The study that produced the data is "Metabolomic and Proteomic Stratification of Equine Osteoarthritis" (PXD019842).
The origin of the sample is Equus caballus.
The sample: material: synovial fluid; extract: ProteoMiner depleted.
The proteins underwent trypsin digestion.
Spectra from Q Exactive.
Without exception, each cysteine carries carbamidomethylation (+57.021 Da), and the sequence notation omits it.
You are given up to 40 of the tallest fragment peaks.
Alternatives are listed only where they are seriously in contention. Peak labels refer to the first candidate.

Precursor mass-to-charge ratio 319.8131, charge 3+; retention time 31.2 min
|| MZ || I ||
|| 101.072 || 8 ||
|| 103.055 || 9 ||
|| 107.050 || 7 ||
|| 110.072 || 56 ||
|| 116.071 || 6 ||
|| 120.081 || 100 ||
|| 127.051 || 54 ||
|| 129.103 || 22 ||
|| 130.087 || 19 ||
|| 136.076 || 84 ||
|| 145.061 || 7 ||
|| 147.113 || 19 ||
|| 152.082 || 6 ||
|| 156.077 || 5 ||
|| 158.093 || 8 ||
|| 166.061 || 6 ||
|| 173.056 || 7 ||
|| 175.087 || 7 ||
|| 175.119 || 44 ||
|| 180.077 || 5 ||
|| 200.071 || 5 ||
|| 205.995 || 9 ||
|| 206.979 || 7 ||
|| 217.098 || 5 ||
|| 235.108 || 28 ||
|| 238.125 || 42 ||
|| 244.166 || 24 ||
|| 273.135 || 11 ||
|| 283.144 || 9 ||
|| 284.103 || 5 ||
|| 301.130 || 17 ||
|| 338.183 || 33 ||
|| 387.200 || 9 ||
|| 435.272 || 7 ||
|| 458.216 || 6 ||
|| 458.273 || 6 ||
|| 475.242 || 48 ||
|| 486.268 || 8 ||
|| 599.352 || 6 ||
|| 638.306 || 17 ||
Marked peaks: 175.119 y1; 338.183 y2; 475.242 y3; 238.125 y3 2+; 638.306 y4; 173.056 b2; 158.093 y1-NH3; 458.216 y3-NH3; 145.061 a2; 273.135 YH-CO internal; 301.130 YH internal; 110.072 Imm-H; 120.081 Imm-F; 136.076 Imm-Y
Possible peptides:
1. GDFYHYR 99%
PTMs: none
Theoretical neutral mass: 956.4141 Da
Precursor mass error: +3.5 ppm
Intensity explained: 62%
Backbone bonds with an ion: 5 of 6
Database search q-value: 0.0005
Source protein: Complement C5 (C5, A0A9L0RMF3)
Residues: 1321-1327
Organism: Equus caballus
Order taken from the database: G1-D2